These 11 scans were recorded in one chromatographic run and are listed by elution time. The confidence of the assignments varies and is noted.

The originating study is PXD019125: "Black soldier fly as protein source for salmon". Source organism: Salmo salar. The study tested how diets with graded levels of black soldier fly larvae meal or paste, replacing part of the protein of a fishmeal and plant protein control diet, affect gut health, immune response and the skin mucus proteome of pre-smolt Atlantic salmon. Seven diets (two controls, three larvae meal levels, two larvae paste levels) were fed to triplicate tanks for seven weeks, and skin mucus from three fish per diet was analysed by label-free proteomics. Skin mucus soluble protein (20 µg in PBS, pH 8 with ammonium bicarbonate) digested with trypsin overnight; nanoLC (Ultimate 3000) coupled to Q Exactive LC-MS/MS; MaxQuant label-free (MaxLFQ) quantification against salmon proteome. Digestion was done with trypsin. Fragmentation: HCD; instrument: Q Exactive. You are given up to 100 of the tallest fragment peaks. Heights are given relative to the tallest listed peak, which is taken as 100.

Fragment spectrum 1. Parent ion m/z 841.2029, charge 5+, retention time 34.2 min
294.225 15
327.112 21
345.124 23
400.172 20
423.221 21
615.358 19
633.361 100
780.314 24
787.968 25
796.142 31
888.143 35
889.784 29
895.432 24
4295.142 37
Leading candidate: C[Carbamidomethyl]PSMSTPDSWGVTKGHADLMQHKEATSQEELKPLFEK via the M+2 peak
Estimated confidence: tentative
Other candidates: none in contention
Interpreted peaks:
y3 423.221
y5 633.361
b3 345.124
y5-H2O 615.358
b3-H2O 327.112

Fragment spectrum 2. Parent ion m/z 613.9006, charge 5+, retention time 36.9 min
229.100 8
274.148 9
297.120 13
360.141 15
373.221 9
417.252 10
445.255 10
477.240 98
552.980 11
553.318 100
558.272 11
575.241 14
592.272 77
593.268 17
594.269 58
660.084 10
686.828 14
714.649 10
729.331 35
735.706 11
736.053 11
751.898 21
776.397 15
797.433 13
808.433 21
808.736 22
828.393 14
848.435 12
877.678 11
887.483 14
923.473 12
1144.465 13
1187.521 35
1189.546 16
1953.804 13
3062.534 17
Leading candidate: VTQGQEPPHLMSLFQGKPMMVHN[Deamidated]GGTSR
Estimated confidence: tentative
Other candidates: none in contention
Interpreted peaks:
y5 477.240
y6 592.272
y7 729.331
y8 828.393
y11 1187.521
y11^2 594.269
y13^2 686.828
y6-NH3 575.241
PM internal 229.100
PMM internal 360.141
PPHL internal 445.255

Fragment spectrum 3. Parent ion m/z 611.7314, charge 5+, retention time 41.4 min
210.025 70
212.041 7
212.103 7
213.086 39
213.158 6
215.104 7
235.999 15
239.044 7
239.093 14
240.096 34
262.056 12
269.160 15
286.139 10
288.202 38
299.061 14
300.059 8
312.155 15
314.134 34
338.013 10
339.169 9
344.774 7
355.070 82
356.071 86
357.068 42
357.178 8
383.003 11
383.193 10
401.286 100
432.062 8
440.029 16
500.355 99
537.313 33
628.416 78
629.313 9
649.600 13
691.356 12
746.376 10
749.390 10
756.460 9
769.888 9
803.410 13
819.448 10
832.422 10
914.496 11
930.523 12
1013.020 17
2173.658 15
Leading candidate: TPDVAMGKLVYEISVRHPESSQQVILR via the M+2 peak
Estimated confidence: fairly confident
Other candidates: none in contention
Modified residues: none
Monoisotopic mass: 3051.6175 Da
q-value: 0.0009
Interpreted peaks:
y2 288.202
y3 401.286
y4 500.355
y5 628.416
b3 314.134
a3 286.139
PDV internal 312.155
PDVA internal 383.193

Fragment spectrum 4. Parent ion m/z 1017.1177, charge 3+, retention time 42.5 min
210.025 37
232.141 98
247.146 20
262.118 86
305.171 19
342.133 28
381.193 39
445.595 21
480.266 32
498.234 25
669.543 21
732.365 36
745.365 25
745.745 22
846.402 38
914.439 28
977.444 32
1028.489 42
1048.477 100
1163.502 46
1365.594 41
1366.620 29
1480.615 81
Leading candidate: GFGFVKYDNPEDAKDAMDAMNGQSLDGR via the M+1 peak
Estimated confidence: fairly confident
Other candidates: none in contention
Modified residues: none
Monoisotopic mass: 3047.3389 Da
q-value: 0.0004
Interpreted peaks:
y2 232.141
y7 732.365
y8 846.402
y9 977.444
y10 1048.477
y11 1163.502
y13 1365.594
y14 1480.615
b3 262.118
b8 914.439
b9 1028.489
FV internal 247.146

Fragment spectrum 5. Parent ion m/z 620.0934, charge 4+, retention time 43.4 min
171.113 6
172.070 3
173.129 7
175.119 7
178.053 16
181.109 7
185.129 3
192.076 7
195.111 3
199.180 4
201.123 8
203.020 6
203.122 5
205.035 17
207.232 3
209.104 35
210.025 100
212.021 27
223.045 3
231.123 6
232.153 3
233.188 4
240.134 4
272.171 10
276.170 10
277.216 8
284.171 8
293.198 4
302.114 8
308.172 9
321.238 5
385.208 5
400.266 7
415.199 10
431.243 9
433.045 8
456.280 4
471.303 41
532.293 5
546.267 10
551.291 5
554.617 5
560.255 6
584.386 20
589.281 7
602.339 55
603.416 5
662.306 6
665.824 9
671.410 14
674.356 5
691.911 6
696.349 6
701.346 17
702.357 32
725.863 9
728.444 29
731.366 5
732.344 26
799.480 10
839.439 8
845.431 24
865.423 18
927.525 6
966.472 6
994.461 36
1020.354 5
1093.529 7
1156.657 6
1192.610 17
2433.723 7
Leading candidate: VSRDMLYEVVKEVQAGSLAKPR via the M+2 peak
Estimated confidence: confident
Other candidates: none in contention
Modified residues: none
Monoisotopic mass: 2474.3315 Da
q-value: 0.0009
Interpreted peaks:
y1 175.119
y2 272.171
y3 400.266
y4 471.303
y5 584.386
y6 671.410
y7 728.444
y8 799.480
y9 927.525
y13^2 691.911
b5 589.281
b6 702.357
b7 865.423
b8 994.461
b9 1093.529
b10 1192.610
a8 966.472
EVVK internal 456.280

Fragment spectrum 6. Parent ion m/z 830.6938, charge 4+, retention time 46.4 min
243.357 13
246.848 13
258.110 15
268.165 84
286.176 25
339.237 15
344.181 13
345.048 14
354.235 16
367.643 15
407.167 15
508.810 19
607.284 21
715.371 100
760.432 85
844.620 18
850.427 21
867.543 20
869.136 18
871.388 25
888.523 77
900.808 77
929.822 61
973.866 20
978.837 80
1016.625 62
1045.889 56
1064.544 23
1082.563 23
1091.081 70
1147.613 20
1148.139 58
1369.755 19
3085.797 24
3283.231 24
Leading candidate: AITVFSPDGHLFQVEYAQEAVKKGSTAVGIR via the M+1 peak
Estimated confidence: fairly confident
Other candidates: none in contention
Modified residues: none
Monoisotopic mass: 3317.7408 Da
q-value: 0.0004
Interpreted peaks:
y8 760.432
y9 888.523
y10 1016.625
y10^2 508.810
y20^2 1091.081
y21^2 1147.613
y25^3 900.808
y26^3 929.822
y27^3 978.837
b3 286.176
y20-NH3^2 1082.563
b3-H2O 268.165
QE internal 258.110
PDGH internal 407.167

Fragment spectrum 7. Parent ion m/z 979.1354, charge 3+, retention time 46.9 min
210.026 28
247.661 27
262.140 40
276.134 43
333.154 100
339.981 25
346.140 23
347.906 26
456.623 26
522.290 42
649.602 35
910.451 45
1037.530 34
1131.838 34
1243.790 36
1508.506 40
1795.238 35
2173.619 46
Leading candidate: FQGLKFEWQVNDMSDAKDSSVFIDK via the M+1 peak
Estimated confidence: tentative
Other candidates: FQGLKFEWQVN[Deamidated]DMSDAKDSSVFIDK (doubtful)
The extra dalton could be deamidation or an isotope peak.
Interpreted peaks (top candidate):
y2 262.140
y4 522.290
y8 910.451
b2 276.134
b3 333.154

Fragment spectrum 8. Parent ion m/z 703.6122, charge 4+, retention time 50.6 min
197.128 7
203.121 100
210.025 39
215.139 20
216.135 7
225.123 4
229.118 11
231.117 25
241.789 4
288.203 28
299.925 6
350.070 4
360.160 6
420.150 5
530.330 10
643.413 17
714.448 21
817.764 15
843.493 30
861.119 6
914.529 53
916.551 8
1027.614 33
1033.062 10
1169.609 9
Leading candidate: MVEIDSAGTKQDYESKLAEALIELR via the M+2 peak
Estimated confidence: fairly confident
Other candidates: none in contention
Modified residues: none
Monoisotopic mass: 2808.4215 Da
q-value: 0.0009
Organism: Salmo salar
Interpreted peaks:
y2 288.203
y4 530.330
y5 643.413
y6 714.448
y7 843.493
y8 914.529
y9 1027.614
b2 231.117
b3 360.160
a2 203.121
SK internal 216.135
VE internal 229.118

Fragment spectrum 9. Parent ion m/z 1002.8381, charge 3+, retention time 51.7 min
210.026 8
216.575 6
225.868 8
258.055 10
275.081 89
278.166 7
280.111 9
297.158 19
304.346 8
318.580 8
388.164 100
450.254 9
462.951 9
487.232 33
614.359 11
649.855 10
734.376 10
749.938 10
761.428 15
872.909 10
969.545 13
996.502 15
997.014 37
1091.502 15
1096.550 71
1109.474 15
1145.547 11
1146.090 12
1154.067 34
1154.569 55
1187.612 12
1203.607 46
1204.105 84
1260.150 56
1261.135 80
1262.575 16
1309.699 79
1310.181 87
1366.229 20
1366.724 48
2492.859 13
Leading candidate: NC[Carbamidomethyl]IVLVDSLPYRQWYEAHFATPLGR via the M+1 peak
Estimated confidence: fairly confident
Other candidates: none in contention
Modified residues: carbamidomethylation on C2
Monoisotopic mass: 3004.5018 Da
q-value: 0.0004
Interpreted peaks:
y6 614.359
y7 761.428
y9 969.545
y16^2 996.502
y18^2 1096.550
y19^2 1154.067
y20^2 1203.607
y21^2 1260.150
y22^2 1309.699
y23^2 1366.229
b2 275.081
b3 388.164
b4 487.232
y19-NH3^2 1145.547
b2-NH3 258.055
y19^2 iso1 1154.569
y20^2 iso1 1204.105
y23^2 iso1 1366.724

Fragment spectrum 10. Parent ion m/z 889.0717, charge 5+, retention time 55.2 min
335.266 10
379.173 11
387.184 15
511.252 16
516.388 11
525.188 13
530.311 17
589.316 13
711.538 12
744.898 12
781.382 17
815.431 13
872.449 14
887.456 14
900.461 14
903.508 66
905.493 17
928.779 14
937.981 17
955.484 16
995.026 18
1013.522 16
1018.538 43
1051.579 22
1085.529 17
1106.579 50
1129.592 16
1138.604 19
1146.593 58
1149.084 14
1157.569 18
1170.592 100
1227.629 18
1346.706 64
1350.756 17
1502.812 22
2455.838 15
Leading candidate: AVLFC[Carbamidomethyl]LSEDKKHIILEEGQEILTGDVGVTVQDPYLHFVK via the M+1 peak
Estimated confidence: fairly confident
Other candidates: none in contention
Modified residues: carbamidomethylation on C5
Monoisotopic mass: 4439.3087 Da
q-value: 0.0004
Organism: Salmo salar
Interpreted peaks:
y4 530.311
y7 903.508
y8 1018.538
y9 1146.593
y11 1346.706
y13 1502.812
y16^2 887.456
y17^2 937.981
b17^2 1013.522
b20^2 1170.592
y10-H2O 1227.629
y20-H2O^2 1106.579
LTGD internal 387.184

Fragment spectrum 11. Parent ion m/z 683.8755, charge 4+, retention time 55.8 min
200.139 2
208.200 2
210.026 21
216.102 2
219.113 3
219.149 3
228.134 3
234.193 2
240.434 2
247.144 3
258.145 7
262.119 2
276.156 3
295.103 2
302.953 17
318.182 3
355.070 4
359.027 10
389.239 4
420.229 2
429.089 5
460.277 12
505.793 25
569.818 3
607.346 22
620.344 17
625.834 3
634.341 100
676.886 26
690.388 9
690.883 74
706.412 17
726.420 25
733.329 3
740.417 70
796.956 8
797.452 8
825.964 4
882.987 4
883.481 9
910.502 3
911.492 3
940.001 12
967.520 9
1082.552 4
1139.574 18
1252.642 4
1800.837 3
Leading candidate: RNILERLDAGEIVIGDGGFVFALEK via the M+1 peak
Estimated confidence: confident
Other candidates: none in contention
Modified residues: none
Monoisotopic mass: 2730.4705 Da
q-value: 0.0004
Organism: Salmo salar
Interpreted peaks:
y2 276.156
y3 389.239
y4 460.277
y5 607.346
y6 706.412
y8 910.502
y9 967.520
y10 1082.552
y11 1139.574
y12 1252.642
b8^2 505.793
b10^2 569.818
b11^2 634.341
b12^2 690.883
b13^2 740.417
b14^2 796.956
b16^2 882.987
b17^2 911.492
b18^2 940.001
y2-H2O 258.145
b11-NH3^2 625.834
NI-CO internal 200.139
FA internal 219.113
FV-CO internal 219.149
NI internal 228.134
FV internal 247.144
GGF internal 262.119
VFA internal 318.182
b14^2 iso1 797.452
b16^2 iso1 883.481